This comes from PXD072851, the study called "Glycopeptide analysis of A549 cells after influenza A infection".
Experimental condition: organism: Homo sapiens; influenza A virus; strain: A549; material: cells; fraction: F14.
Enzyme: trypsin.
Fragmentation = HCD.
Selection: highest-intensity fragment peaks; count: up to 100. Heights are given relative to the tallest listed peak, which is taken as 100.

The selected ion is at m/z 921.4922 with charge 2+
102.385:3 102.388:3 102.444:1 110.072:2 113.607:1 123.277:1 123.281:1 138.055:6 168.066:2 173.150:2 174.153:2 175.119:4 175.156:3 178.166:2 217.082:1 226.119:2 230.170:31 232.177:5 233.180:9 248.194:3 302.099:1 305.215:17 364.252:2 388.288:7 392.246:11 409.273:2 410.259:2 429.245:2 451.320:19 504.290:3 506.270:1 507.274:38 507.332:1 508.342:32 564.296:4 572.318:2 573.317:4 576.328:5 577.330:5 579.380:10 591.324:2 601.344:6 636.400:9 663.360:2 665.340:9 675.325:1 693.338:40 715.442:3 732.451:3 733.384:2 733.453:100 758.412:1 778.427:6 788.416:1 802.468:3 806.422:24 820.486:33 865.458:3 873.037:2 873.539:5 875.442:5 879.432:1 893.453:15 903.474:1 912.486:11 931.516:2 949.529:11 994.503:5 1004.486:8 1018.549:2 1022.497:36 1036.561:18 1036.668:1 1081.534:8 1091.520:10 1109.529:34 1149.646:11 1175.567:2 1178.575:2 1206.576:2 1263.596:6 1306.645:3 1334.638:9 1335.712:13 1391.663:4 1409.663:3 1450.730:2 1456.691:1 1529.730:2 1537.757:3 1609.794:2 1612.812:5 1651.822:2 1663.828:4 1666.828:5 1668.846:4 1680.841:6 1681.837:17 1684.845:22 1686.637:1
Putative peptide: (+304.21)-SN(+0.98)GELSESPGAGK(+304.21)
Certainty: very high
Chemical formula: C65[13C]14H130N16[15N]4O29
Monoisotopic mass: 1840.9664 Da
Explained intensity: 72%
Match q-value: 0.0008
Measured neutral mass: 1840.970 Da
Stretches of unproven order: none
Ions assigned:
217.082 → internal SE
226.119 → internal PGA
302.099 → internal N(+0.98)GE
305.215 → cleaved tag
364.252 → a1+
392.246 → b1+
451.320 → y1+
507.274 → b2+
508.342 → y2+
564.296 → b3+
579.380 → y3+
636.400 → y4+
665.340 → a4+
675.325 → b4-H2O+
693.338 → b4+
733.453 → y5+
778.427 → a5+
788.416 → b5-H2O+
802.468 → y6-H2O+
806.422 → b5+
820.486 → y6+
865.458 → a6+
875.442 → b6-H2O+
893.453 → b6+
912.486 → precursor-H2O++
931.516 → y7-H2O+
949.529 → y7+
994.503 → a7+
1004.486 → b7-H2O+
1018.549 → y8-H2O+
1022.497 → b7+
1036.561 → y8+
1081.534 → a8+
1091.520 → b8-H2O+
1109.529 → b8+
1149.646 → y9+
1206.576 → b9+
1263.596 → b10+
1306.645 → a11+
1334.638 → b11+
1335.712 → y11+
1391.663 → b12+
1450.730 → y12+